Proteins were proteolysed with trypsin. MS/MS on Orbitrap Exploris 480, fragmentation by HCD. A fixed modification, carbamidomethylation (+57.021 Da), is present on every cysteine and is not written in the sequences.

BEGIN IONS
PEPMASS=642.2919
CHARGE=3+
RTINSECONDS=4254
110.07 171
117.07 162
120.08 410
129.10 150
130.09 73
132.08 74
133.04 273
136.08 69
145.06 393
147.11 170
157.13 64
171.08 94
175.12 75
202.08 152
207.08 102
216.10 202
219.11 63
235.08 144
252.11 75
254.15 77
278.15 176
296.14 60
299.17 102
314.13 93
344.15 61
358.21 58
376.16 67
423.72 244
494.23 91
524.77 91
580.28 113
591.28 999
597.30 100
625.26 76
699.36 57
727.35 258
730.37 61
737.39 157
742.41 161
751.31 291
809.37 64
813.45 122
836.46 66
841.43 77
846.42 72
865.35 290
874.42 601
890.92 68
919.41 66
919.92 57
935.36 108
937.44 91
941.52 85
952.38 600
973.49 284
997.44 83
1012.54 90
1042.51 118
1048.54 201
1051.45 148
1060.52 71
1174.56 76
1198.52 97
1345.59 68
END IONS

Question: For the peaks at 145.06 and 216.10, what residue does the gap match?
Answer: The separation is 71.04, consistent with alanine (A) at residue mass 71.04.

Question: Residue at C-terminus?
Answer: K (lysine).

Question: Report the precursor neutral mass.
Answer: Using (m/z − 1.00728) × 3, the mass is 1923.854 Da.

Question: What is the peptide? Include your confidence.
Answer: SGAINHFFVSNCPSEMK, 0.99

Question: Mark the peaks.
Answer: 591.28 [y5]; 874.42 [b8]; 952.38 [y8]; 120.08 [F immonium]; 145.06 [b2]; 751.31 [y6]; 865.35 [y7]; 973.49 [b9]; 133.04 [C(cam) immonium]; 727.35 [b7]; 216.10 [b3]; 278.15 [y2]; 110.07 [H immonium]; 147.11 [y1]; 117.07 [a2]; 202.08 [internal SN]; 129.10 [y1-H2O]; 1051.45 [y9]; 1042.51 [b10-H2O]; 580.28 [b6]; 935.36 [y8-NH3]; 299.17 [internal AIN]; 1198.52 [y10]; 314.13 [internal PSE]; 494.23 [y4]; 1174.56 [b11]; 252.11 [internal NH]; 130.09 [y1-NH3]; 846.42 [a8]; 1060.52 [b10]; 1345.59 [y11]; 376.16 [y6 2+]; 296.14 [y5 2+]; 699.36 [a7]

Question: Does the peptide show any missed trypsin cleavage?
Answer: No site was missed.